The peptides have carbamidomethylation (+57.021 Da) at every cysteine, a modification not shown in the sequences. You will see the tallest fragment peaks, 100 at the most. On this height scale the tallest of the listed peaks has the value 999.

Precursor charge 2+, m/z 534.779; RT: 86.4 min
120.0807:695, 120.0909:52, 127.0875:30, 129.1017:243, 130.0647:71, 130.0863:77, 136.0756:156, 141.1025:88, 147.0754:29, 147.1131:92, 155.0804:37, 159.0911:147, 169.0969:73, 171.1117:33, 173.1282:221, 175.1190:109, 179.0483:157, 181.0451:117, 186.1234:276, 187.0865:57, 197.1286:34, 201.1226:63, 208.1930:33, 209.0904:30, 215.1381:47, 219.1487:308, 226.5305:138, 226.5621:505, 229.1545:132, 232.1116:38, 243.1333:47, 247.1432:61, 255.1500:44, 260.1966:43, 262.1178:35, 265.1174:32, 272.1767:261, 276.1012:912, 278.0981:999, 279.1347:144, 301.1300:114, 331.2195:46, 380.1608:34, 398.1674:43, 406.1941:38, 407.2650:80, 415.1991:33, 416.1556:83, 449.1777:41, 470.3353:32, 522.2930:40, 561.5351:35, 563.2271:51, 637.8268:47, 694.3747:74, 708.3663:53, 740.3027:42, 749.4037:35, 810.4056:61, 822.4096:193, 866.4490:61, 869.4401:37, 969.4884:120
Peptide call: VFNWDFIK [high, 98%]
Theoretical neutral mass: 1067.5440 Da
Backbone bonds with an ion: 7 of 7
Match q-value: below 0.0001
Source protein: Glucose-1-phosphate adenylyltransferase (glgC, H9U9N4)
Measured neutral mass: 1067.543 Da
Fragment annotation: 147.11 is y1, 260.20 is y2, 407.27 is y3, 522.29 is y4, 708.37 is y5, 822.41 is y6, 969.49 is y7, 247.14 is b2, 129.10 is y1-H2O, 130.09 is y1-NH3, 219.15 is a2, 416.16 is internal NWD, 563.23 is internal FNWD, 120.08 is Imm-F, 159.09 is Imm-W

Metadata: The sample originates from Fervidobacterium pennivorans DSM 9078. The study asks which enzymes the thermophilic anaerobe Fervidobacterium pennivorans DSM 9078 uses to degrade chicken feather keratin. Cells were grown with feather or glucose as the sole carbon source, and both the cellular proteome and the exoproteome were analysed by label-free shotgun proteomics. Sample conditions: strain: DSM 9078; genome: CP003260. The protease here was trypsin. Spectra were acquired on Orbitrap Exploris 480.